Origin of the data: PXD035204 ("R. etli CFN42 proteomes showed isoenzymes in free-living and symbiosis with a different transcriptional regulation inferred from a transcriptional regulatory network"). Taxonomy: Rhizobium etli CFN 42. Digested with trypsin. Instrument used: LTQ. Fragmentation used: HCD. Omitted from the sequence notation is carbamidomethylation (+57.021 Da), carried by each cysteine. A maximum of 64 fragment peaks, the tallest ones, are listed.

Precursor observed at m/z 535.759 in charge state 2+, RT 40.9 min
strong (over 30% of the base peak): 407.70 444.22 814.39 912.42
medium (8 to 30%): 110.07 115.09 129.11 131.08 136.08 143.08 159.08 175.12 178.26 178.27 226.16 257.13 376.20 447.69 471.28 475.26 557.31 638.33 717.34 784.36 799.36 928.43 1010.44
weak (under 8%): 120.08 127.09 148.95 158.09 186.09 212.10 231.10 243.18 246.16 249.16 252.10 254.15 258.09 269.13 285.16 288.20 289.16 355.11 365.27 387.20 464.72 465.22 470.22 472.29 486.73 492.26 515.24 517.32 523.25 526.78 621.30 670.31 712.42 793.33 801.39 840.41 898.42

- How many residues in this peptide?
  It has 10 residues.

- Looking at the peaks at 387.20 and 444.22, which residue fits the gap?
  Here the gap is 57.02, a match for glycine (G) with its residue mass of 57.02.

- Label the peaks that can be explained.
  115.09 (a2) | 143.08 (b2) | 158.09 (y1-17) | 175.12 (y1) | 186.09 (int(AN)) | 212.10 (int(NP)) | 257.13 (b3) | 258.09 (int(PC)) | 387.20 (y3) | 407.70 (y7^2) | 444.22 (y4) | 464.72 (y8^2) | 557.31 (y5) | 717.34 (y6) | 814.39 (y7) | 928.43 (y8)

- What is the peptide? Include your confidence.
  AANPCIGPDR
Estimated probability: 0.99

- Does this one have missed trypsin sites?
  None present.

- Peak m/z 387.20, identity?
  The ion y3 gives the peak at m/z 387.20; it corresponds to the last 3 residues (PDR), charge 1+.